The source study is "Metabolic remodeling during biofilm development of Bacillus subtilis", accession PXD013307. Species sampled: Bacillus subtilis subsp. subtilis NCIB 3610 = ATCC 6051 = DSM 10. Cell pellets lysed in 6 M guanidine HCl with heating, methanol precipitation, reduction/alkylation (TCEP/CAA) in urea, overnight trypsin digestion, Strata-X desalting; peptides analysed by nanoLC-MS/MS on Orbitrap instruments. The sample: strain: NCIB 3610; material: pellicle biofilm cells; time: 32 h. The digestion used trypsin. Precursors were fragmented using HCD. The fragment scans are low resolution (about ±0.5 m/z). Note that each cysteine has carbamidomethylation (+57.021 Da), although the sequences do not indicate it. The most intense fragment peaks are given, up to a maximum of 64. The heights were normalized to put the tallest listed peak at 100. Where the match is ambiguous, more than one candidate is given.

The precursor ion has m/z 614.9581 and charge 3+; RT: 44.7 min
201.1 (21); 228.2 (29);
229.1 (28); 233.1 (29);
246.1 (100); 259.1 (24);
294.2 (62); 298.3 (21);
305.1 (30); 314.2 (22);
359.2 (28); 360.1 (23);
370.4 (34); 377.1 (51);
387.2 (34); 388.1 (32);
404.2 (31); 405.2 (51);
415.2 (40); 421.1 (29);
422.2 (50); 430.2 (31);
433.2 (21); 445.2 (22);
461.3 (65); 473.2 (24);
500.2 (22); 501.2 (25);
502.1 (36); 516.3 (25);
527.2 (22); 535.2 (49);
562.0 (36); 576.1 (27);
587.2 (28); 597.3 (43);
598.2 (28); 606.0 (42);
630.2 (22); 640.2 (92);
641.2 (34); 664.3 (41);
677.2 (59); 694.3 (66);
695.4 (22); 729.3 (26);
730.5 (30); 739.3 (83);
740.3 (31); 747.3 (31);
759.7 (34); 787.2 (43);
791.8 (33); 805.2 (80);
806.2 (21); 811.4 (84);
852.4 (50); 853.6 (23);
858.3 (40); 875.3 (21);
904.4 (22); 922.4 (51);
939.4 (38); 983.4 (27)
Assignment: TPTDFDQVQM[Oxidation]EIQFK [firm]
Mods: oxidation on M10
Monoisotopic mass: 1841.8506 Da
Precursor error: +1.0 ppm
Share of listed intensity explained: 20%
Backbone bonds with an ion: 8 of 14
Protein match: Major biofilm matrix component (tasA, P54507)
Protein positions: 187-201
Protein's organism: Bacillus subtilis
Measured neutral mass: 1841.852 Da
Annotation: y6 = 811.4 | y2 = 294.2 | b6 = 677.2 | y3 = 422.2 | y4 = 535.2 | y5 = 664.3 | b4 = 415.2 | y7 = 939.4 | y3-H2O = 404.2 | b8 = 904.4